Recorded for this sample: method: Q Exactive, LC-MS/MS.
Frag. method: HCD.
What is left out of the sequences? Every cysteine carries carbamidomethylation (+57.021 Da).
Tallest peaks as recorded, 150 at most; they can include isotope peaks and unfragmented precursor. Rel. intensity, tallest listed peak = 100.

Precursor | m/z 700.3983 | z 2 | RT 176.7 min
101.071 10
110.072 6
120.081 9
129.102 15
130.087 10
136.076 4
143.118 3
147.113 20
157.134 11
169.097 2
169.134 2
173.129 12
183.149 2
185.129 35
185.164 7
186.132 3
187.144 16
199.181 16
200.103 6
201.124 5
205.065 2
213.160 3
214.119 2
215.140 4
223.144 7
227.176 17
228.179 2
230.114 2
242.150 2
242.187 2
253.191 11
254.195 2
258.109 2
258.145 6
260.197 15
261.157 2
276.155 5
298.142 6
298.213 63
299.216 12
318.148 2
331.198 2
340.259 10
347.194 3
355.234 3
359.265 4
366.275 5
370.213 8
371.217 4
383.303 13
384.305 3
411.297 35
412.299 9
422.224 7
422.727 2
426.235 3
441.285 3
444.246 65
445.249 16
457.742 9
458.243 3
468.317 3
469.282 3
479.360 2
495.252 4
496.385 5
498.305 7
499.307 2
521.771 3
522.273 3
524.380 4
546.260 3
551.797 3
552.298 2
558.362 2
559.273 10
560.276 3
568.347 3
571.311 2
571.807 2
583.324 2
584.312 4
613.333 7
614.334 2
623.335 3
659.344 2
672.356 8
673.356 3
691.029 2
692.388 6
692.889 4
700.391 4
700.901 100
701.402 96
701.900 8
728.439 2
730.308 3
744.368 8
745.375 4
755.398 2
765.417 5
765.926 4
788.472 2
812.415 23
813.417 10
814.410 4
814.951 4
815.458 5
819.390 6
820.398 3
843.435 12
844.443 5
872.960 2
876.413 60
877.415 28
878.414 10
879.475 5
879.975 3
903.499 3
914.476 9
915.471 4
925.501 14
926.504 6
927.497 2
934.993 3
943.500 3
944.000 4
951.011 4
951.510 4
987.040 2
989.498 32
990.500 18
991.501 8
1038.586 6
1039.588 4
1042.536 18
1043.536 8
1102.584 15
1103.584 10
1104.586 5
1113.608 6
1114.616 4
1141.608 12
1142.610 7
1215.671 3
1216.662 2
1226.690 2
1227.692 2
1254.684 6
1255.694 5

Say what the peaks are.
* 147.113 = y1 +K
* 276.155 = y2 +E
* 347.194 = y3 +A
* 444.246 = y4 +P
* 559.273 = y5 +D
* 672.356 = y6 +L
* 819.390 = y7 +M[Oxidation]
* 876.413 = y8 +G
* 989.498 = y9 +L
* 495.252 = y9 2+
* 1102.584 = y10 +L
* 551.797 = y10 2+
* 1215.671 = y11 +I
* 185.129 = b2 +LA
* 298.213 = b3 +I
* 411.297 = b4 +L
* 524.380 = b5 +L
* 728.439 = b7 +GM[Oxidation]
* 129.102 = y1-H2O
* 130.087 = y1-NH3
* 258.145 = y2-H2O
* 426.235 = y4-H2O
* 755.398 = y7-CH4SO
* 812.415 = y8-CH4SO
* 925.501 = y9-CH4SO
* 1038.586 = y10-CH4SO
* 157.134 = a2
* 383.303 = a4
* 496.385 = a5
* 169.097 = internal PA
* 199.181 = internal IL-CO
* 205.065 = internal GM[Oxidation]
* 227.176 = internal IL
* 298.142 = internal PAE
* 318.148 = internal LGM[Oxidation]
* 340.259 = internal ILL
* 186.132 = b2 13C
* 228.179 = internal IL 13C
* 299.216 = b3 13C
* 384.305 = a4 13C
* 412.299 = b4 13C
* 445.249 = y4 13C
* 552.298 = y10 2+ 13C
* 560.276 = y5 13C
* 673.356 = y6 13C
* 813.417 = y8-CH4SO 13C
* 820.398 = y7 13C
* 877.415 = y8 13C
* 878.414 = y8 13C2
* 926.504 = y9-CH4SO 13C
* 990.500 = y9 13C
* 991.501 = y9 13C2
* 1039.588 = y10-CH4SO 13C
* 1103.584 = y10 13C
* 1104.586 = y10 13C2

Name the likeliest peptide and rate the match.
LAILLGM[Oxidation]LDPAEK (very high)

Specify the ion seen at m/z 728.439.
For m/z 728.439, the assignment is b7: the first 7 residues (LAILLGM), charge 1+.

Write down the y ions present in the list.
y1, y2, y3, y4, y5, y6, y7, y8, y9, y10 and y11.

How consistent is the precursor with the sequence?
The computed m/z is 700.3969; the error is therefore +2.0 ppm.

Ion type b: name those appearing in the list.
b2, b3, b4, b5 and b7.